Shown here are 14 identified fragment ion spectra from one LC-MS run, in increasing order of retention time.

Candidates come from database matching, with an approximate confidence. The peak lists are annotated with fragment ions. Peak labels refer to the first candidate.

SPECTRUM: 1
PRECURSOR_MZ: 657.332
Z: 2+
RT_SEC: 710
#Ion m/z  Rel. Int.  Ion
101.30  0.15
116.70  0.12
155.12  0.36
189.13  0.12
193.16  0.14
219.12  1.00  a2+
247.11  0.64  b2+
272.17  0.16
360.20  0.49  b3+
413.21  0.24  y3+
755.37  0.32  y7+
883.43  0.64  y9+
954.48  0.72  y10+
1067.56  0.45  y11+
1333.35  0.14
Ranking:
* M[Oxidation]VLAGAGAVDHEK - 90%

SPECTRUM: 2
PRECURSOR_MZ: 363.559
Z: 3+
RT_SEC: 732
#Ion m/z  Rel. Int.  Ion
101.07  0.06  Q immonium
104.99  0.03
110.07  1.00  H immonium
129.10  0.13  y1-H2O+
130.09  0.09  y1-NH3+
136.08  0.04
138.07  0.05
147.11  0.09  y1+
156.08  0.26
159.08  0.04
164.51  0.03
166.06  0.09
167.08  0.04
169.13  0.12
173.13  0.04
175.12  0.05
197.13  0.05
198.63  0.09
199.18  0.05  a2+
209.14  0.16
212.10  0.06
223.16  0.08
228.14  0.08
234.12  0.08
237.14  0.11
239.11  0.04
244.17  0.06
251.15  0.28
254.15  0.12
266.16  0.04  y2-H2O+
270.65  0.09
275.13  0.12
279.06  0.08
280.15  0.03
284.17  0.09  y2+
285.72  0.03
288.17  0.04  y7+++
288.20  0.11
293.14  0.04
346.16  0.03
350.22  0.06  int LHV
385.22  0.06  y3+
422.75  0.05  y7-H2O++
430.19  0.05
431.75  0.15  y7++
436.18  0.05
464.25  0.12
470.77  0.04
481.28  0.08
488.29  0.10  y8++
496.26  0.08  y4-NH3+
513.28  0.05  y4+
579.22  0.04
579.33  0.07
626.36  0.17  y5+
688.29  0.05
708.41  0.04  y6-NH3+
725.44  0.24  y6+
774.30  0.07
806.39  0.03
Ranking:
* ILHVLQTHK - 99%

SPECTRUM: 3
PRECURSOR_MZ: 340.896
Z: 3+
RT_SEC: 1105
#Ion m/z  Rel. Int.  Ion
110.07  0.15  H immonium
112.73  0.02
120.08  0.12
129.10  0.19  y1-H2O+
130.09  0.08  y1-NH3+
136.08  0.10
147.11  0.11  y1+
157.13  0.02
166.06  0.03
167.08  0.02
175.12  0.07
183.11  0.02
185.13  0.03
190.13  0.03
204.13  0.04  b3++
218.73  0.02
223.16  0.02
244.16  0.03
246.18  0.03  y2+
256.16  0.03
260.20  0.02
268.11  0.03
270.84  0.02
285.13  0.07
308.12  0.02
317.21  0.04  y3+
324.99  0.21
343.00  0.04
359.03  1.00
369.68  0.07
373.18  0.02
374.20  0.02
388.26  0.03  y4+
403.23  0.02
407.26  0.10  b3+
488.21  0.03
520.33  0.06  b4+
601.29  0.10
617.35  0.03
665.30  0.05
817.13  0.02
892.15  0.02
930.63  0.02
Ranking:
* RIHLIAAVK - 99%

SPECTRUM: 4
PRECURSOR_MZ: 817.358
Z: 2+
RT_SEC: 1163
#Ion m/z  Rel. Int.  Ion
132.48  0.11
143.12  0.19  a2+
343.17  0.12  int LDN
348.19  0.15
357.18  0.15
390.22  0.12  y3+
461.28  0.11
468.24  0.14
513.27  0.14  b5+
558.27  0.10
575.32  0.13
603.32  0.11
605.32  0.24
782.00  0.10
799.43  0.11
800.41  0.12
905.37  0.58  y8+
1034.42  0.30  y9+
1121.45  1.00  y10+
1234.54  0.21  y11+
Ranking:
* GLDNLSEGNDNDNTR - 90%

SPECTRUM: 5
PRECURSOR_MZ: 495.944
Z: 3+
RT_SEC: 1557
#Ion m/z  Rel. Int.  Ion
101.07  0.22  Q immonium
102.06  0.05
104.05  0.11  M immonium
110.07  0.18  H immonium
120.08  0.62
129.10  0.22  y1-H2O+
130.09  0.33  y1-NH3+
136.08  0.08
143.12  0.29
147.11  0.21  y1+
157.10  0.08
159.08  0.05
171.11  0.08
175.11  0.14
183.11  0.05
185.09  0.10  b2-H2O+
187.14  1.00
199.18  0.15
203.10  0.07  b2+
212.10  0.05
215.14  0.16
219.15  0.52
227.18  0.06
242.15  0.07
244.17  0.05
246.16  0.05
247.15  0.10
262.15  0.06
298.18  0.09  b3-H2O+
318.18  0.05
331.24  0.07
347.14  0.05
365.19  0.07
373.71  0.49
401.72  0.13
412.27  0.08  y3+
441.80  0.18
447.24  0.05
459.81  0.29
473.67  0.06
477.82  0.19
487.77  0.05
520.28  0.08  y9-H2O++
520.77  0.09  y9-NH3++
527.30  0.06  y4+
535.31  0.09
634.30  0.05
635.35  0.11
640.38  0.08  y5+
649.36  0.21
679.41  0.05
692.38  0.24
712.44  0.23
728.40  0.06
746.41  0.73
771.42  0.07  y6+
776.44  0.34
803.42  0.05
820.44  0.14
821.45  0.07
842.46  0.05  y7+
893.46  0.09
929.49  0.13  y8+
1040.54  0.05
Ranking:
* TTLIQSAMIDHKK - 99%

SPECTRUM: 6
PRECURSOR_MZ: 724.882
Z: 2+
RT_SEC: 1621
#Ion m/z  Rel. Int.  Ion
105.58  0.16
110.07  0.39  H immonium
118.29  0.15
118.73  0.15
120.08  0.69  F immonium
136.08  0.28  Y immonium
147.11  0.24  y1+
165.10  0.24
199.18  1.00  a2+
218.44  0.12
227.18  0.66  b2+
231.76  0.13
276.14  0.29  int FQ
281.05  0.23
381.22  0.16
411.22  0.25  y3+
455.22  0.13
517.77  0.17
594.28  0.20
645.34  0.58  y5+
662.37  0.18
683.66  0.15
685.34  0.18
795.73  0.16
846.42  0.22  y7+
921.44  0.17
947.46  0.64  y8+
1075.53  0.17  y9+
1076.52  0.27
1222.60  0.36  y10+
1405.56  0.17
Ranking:
* ILFQTSNPHYTK - 99%

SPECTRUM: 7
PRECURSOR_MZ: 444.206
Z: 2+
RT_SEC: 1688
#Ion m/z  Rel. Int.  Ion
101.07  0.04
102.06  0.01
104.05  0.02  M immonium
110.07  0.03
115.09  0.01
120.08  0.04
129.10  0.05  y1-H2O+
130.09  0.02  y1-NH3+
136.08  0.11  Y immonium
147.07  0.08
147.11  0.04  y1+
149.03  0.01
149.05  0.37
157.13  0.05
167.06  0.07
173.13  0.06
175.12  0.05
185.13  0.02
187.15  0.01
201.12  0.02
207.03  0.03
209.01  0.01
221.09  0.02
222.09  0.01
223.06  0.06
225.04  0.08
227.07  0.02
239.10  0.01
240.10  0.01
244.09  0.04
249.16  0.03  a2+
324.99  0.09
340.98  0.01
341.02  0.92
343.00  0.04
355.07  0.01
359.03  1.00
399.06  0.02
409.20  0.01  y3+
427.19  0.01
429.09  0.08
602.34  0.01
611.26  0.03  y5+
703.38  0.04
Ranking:
* YISDMMK - 85%

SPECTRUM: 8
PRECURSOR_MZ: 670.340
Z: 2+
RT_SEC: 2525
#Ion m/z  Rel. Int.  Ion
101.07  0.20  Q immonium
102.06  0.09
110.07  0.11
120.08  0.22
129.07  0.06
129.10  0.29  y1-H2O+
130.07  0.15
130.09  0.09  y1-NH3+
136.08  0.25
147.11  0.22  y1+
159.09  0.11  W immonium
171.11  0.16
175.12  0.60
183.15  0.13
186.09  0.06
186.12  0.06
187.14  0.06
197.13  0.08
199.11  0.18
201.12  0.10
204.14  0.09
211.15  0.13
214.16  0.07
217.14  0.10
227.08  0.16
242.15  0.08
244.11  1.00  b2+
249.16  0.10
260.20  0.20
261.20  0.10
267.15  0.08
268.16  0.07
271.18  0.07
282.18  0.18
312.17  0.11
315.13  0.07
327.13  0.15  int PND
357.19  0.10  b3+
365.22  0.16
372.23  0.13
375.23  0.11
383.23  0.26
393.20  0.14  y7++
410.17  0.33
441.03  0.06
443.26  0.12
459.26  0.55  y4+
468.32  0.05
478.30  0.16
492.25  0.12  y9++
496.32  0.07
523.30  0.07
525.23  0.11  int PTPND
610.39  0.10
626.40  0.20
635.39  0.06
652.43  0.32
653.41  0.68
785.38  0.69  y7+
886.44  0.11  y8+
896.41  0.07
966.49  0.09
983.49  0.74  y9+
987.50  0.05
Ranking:
* WGIPTPNDPSQK - 99%

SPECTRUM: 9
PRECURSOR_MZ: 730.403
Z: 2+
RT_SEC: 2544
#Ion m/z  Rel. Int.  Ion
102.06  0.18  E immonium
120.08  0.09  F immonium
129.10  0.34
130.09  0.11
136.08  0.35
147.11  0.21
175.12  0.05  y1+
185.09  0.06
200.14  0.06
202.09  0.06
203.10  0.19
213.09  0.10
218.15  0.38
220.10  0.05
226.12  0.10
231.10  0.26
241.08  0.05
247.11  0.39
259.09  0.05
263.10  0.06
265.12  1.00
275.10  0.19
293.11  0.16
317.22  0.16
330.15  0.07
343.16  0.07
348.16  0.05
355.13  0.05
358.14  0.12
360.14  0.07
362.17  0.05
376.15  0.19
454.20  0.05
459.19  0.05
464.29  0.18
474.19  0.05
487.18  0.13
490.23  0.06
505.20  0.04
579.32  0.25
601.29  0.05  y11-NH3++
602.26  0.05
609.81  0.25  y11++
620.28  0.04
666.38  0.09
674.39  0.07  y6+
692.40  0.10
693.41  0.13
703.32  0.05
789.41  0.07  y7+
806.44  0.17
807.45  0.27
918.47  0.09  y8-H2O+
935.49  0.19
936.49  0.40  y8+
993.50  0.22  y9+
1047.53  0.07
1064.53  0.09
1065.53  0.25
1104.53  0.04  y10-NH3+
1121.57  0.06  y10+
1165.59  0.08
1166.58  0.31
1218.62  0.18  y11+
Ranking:
* KLPQGFDTIVGER - 99%

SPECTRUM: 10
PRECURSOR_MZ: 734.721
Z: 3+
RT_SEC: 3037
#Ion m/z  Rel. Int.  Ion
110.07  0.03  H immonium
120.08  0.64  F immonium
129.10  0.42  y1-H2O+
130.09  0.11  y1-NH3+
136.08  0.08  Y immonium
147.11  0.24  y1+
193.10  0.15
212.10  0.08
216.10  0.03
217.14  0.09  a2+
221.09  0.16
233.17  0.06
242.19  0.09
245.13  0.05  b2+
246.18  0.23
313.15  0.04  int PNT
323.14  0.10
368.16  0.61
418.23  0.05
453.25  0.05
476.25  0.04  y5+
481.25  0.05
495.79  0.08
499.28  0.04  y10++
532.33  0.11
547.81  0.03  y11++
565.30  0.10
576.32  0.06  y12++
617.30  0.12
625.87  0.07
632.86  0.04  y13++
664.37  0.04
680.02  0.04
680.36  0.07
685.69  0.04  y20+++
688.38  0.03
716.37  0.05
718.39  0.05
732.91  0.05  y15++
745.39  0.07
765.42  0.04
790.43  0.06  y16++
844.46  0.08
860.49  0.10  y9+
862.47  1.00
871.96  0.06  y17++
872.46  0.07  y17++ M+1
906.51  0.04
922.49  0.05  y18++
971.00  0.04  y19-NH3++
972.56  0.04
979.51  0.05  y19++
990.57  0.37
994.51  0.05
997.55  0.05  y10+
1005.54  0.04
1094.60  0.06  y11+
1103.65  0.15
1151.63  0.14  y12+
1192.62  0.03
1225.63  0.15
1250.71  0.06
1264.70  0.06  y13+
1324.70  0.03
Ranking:
* FPNTYDTVIGPHGTLLSGGQK - 90%

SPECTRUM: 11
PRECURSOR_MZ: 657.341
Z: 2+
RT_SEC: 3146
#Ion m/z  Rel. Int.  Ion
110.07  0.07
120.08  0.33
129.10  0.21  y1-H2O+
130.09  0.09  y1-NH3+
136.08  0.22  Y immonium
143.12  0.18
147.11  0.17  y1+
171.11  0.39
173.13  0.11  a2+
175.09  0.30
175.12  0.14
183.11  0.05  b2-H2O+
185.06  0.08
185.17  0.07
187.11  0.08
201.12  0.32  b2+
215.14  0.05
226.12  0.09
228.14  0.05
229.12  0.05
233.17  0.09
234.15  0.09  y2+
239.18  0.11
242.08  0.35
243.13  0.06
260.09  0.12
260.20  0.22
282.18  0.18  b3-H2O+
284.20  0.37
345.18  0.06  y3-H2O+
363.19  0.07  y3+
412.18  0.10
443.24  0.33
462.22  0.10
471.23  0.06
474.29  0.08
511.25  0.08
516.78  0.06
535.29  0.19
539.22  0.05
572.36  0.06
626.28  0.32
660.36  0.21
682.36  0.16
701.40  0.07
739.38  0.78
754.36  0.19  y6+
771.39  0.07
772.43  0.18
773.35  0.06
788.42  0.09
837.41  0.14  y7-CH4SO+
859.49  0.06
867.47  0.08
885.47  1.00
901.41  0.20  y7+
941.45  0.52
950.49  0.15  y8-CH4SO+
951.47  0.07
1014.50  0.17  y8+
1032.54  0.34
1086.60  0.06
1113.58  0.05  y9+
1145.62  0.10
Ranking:
* LSVLM[Oxidation]YDLESK - 99%

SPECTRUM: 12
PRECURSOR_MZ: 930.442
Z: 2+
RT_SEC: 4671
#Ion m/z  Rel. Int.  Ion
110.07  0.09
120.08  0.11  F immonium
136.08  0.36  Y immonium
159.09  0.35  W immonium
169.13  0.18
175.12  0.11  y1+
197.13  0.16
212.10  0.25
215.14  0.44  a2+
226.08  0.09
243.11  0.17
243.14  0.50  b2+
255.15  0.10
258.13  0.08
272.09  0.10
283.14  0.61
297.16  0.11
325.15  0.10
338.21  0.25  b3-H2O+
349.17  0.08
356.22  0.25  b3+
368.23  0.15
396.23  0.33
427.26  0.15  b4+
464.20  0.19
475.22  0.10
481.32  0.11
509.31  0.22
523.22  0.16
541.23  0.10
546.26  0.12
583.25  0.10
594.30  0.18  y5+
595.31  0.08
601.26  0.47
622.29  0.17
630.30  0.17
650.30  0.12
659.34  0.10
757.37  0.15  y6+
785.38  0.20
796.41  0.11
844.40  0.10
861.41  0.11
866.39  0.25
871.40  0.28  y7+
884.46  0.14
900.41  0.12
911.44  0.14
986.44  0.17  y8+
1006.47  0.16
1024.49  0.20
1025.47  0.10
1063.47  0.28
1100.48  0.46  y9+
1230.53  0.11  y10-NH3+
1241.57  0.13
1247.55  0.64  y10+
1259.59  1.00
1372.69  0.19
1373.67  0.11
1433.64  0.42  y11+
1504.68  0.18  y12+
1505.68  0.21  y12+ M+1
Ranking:
* EILAWFNDNYSGQFR - 99%

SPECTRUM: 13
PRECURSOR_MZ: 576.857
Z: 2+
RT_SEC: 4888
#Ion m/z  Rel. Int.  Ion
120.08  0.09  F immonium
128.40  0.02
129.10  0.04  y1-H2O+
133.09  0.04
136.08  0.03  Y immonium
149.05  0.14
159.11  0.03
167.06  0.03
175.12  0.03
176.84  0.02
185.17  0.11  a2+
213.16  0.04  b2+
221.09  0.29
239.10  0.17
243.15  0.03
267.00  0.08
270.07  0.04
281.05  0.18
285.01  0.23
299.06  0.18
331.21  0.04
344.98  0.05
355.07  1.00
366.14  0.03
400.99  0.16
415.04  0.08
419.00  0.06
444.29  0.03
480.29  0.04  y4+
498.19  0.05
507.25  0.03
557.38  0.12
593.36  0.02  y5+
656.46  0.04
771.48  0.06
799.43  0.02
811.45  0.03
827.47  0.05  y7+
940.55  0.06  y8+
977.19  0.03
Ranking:
* VILSFIGYLK - 90%

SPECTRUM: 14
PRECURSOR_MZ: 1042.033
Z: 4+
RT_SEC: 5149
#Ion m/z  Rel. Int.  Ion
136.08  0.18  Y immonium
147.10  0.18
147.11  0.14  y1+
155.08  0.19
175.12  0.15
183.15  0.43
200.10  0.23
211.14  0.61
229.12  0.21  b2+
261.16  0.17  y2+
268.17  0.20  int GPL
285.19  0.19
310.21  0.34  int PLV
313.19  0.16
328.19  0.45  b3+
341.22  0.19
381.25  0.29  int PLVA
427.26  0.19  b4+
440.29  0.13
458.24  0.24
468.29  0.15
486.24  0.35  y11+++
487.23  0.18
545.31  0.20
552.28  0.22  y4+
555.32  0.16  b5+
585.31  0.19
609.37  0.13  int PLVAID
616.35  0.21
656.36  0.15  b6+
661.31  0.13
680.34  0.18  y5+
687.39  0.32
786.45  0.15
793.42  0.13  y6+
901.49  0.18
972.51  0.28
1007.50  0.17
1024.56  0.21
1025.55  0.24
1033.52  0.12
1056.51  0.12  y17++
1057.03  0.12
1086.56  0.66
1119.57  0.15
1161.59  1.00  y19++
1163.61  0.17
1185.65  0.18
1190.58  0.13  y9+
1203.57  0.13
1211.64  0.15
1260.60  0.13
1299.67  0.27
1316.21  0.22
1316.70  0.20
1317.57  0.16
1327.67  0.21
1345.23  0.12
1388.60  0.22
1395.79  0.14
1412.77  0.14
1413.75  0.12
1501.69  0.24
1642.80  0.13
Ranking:
* LDVVQTYNQDTVTGPLVPLVAIDAWEHAYYLQYQNK - 90%

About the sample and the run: Organism: Saccharomyces cerevisiae. Sample conditions: material: mitochondria; genotype: fmp40 deletion; method: Orbitrap Exploris 480, DDA positive mode. Digestion enzyme: trypsin. The experiment used HCD for fragmentation.